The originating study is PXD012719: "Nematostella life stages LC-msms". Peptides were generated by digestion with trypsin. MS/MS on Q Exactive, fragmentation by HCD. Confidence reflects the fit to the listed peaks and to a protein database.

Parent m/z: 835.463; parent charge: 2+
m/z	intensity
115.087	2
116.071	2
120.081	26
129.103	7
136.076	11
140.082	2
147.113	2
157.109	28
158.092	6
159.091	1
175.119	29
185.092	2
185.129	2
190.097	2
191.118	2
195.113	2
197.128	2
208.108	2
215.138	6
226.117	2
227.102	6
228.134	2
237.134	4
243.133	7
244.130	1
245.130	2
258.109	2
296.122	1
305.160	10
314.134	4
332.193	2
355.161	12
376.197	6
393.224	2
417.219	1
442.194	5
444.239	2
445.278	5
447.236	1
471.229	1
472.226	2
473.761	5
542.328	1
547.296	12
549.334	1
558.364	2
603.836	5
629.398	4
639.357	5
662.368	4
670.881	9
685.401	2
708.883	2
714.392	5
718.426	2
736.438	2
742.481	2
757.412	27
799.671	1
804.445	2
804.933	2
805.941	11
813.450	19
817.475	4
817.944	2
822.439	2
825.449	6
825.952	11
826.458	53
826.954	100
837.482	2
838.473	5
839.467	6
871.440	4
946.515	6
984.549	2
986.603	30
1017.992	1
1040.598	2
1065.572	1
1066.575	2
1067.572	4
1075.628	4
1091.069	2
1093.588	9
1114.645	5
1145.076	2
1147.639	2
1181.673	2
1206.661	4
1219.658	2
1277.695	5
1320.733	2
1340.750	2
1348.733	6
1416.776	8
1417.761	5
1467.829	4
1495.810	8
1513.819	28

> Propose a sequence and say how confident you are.
* RPPTAYFLFLAAFR, 0.99

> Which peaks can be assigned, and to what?
y(1) 175.12; y(3) 393.22; y(9) 1147.64; y(12) 1416.78; y(12)++ 708.88; y(13) 1513.82; y(13)++ 757.41; b(7)++ 417.22; b(8) 946.52; b(8)++ 473.76; b(9) 1093.59; b(9)++ 547.30; b(10) 1206.66; b(10)++ 603.84; b(11) 1277.70; b(11)++ 639.36; b(12) 1348.73; b(13) 1495.81; y(1)-H2O 157.11; y(1)-NH3 158.09; y(2)-NH3 305.16; y(3)-NH3 376.20; y(4)-NH3 447.24; b(2)-NH3 237.13; p-H2O++ 826.46; p-NH3++ 826.95; internal LA 185.13; internal PP 195.11; internal LFLA 445.28; F immonium 120.08; Y immonium 136.08

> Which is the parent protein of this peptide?
HMG box domain-containing protein (NEMVEDRAFT_v1g185184, A7S3C7), residues 147 to 160.

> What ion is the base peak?
The peak at m/z 826.954 is assigned to p-NH3++, which represents the whole peptide after loss of ammonia.

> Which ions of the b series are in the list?
b7, b8, b9, b10, b11, b12 and b13.

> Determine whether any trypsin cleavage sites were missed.
No missed sites.